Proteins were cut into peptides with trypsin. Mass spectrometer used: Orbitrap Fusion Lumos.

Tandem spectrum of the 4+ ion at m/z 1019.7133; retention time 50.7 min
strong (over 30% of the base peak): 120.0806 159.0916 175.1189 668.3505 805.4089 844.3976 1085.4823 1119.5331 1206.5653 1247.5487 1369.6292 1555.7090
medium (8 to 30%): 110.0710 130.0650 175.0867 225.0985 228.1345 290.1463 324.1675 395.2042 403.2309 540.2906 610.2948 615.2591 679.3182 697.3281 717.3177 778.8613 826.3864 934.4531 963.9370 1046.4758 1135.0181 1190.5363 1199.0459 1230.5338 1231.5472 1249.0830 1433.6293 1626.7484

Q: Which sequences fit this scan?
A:
- HSVATNSFW[Oxidation]SNWFVQVGADWNAWYSGQEHGAHLDR	85%

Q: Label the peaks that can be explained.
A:
- 110.0710: imm(H)
- 120.0806: imm(F)
- 159.0916: imm(W)
- 175.1189: y1
- 225.0985: b2
- 228.1345: internal-VQ
- 290.1463: y2
- 324.1675: b3
- 395.2042: b4
- 403.2309: y3
- 540.2906: y4
- 610.2948: b6
- 668.3505: y6
- 679.3182: b7-H2O
- 697.3281: b7
- 717.3177: b12++
- 805.4089: y7
- 826.3864: b8-H2O
- 844.3976: b8
- 934.4531: y8
- 963.9370: y16++
- 1046.4758: b9
- 1085.4823: y19++
- 1119.5331: y10
- 1135.0181: y20++
- 1190.5363: y21-NH3++
- 1199.0459: y21++
- 1206.5653: y11
- 1247.5487: b11
- 1369.6292: y12
- 1433.6293: b12
- 1555.7090: y13
- 1626.7484: y14

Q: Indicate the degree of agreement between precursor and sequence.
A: The deviation from the calculated m/z of 1019.7126 is +0.7 ppm.

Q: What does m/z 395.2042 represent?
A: At m/z 395.2042: b4, corresponding to the first 4 residues (HSVA), charge 1+.

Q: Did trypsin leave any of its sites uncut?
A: No site was missed.

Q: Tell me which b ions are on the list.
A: b2, b3, b4, b6, b7, b8, b9, b11 and b12.